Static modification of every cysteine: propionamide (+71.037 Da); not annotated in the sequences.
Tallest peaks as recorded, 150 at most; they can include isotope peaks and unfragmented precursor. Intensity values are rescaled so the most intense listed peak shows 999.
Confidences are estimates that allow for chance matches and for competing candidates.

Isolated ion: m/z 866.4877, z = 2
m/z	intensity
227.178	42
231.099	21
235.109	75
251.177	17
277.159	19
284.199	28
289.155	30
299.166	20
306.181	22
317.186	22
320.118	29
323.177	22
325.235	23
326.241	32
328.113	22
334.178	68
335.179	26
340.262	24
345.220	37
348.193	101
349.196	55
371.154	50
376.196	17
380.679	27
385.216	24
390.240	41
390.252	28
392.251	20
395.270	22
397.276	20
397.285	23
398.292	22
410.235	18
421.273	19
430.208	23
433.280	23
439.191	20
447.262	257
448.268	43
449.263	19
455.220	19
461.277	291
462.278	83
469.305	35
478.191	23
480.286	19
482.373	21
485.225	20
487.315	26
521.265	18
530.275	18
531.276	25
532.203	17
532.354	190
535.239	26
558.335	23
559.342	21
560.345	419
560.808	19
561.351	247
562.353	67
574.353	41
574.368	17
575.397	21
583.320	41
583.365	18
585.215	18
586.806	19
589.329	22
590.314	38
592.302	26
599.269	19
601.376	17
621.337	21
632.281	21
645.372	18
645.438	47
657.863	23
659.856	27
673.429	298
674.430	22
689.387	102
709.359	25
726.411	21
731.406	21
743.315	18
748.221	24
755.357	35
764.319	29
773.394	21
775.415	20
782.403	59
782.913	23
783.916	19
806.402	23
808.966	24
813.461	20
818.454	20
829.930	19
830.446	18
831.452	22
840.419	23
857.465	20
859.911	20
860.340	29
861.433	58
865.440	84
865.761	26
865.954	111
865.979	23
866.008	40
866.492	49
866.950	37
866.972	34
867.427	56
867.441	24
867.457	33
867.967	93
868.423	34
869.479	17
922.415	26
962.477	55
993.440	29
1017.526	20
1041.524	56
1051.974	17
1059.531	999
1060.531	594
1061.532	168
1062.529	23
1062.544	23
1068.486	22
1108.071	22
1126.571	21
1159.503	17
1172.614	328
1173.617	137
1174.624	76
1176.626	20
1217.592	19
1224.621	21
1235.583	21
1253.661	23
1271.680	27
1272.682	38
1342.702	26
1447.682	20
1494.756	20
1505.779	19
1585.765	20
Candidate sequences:
1. LIYAVLPTGDVIGDSAK (near certain)
Molecular formula: C79H130N18O25
Theoretical neutral mass: 1730.9455 Da
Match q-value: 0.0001
From protein: Alpha-2-macroglobulin (A2M, P01023)
Protein positions: 541-557
Taxon: Homo sapiens
Observed mass: 1730.961 Da
Assignments: 590.314: y6, 689.387: y7, 861.433: y9, 962.477: y10, 1059.531: y11, 530.275: y11²⁺, 1172.614: y12, 586.806: y12²⁺, 1271.680: y13, 1505.779: y15, 227.178: b2, 390.240: b3, 461.277: b4, 560.345: b5, 673.429: b6, 1041.524: y11-H2O, 521.265: y11-H2O²⁺, 1253.661: y13-H2O, 433.280: a4, 645.438: a6, 857.465: p-H2O²⁺, 235.109: internal YA, 284.199: internal AVL, 334.178: internal YAV, 348.193: internal IYA, 371.154: internal PTGD, 447.262: internal IYAV, 335.179: internal YAV iso1, 448.268: internal IYAV iso1, 462.278: b4 iso1, 561.351: b5 iso1, 562.353: b5 iso2, 674.430: b6 iso1, 1060.531: y11 iso1, 1061.532: y11 iso2, 1062.529: y11 iso3, 1062.544: y11 iso3, 1173.617: y12 iso1, 1174.624: y12 iso2, 1272.682: y13 iso1

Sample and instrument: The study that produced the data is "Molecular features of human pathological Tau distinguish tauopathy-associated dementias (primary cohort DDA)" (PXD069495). Species of origin: Homo sapiens. Sample details: material: cerebral cortex; clinical group: Alzheimer disease; extract: sarkosyl-insoluble fraction. Proteolysis was carried out with trypsin. MS/MS acquired on timsTOF Pro.